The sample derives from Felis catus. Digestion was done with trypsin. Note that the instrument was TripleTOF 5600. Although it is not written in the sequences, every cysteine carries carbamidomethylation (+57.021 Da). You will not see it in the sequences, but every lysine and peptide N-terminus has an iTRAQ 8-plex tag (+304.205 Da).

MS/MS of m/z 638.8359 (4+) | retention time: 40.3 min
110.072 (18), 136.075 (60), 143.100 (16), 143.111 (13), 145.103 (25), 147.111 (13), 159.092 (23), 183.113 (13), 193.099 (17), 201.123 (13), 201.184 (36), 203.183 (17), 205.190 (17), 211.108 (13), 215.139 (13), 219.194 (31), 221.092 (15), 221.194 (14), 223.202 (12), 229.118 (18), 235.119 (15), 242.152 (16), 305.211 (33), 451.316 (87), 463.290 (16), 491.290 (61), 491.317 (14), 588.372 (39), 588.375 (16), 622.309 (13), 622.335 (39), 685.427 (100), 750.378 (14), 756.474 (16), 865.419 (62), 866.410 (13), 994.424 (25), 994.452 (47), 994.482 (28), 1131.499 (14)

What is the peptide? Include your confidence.
WMQDEIEVGYIQAPHK [very strong]

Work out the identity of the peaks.
110.072 -> Imm-H, 136.075 -> Imm-Y, 159.092 -> Imm-W, 201.123 -> int(EV-CO), 211.108 -> int(EV-H2O), 221.092 -> int(GY), 229.118 -> int(EV), 235.119 -> int(PH), 305.211 -> whole tag, 451.316 -> y1, 463.290 -> a1, 491.290 -> b1, 588.375 -> y2, 622.335 -> b2, 685.427 -> y3, 750.378 -> b3, 756.474 -> y4, 865.419 -> b4, 994.452 -> b5

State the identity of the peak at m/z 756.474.
The signal at m/z 756.474 is annotated y4: the last 4 residues (APHK), charge 1+.

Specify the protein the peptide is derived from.
Protein-arginine deiminase (PADI4, A0ABI8AE55), residues 347 to 362.